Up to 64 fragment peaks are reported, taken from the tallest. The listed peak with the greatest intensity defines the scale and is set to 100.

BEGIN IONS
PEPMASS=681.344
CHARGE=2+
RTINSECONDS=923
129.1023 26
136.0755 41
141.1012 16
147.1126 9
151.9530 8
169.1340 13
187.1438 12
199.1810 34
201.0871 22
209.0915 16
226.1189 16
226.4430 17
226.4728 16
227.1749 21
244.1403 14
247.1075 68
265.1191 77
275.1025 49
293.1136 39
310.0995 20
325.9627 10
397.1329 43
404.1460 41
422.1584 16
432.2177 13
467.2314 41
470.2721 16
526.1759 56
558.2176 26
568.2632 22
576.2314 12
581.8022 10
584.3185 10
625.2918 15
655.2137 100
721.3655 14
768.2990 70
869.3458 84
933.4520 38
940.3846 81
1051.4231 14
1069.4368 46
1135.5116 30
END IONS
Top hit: LLSDPDHNPTPR
Probability correct: 90%
Lower-ranked matches: none found
Modifications: none; Elemental formula: C58H92N18O20; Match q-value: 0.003; Observed mass: 1360.673 Da
Assigned peaks: 199.1810 a_2, 227.1749 b_2, 467.2314 y_8^2+, 470.2721 y_4, 568.2632 y_10^2+, 584.3185 y_5, 721.3655 y_6, 933.4520 y_8, 1135.5116 y_10

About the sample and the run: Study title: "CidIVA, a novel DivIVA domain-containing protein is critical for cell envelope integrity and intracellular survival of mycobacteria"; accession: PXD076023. The study examines the function of DivIVA-domain proteins of Mycobacterium smegmatis, here the interaction partners of Msm5083 in lipid biogenesis. Anti-FLAG immunoprecipitates from a strain expressing 3XFLAG-tagged Msm5083 and from a control strain carrying the empty 3XFLAG vector, both grown 12 h, were compared in four biological replicates each. Recorded for this sample: organism: Mycobacterium smegmatis; material: cell lysate immunoprecipitate; treatment: anti-FLAG pull-down; time: 12 h growth. Digestion of the proteins employed trypsin. Acquired on orbitrap with HCD.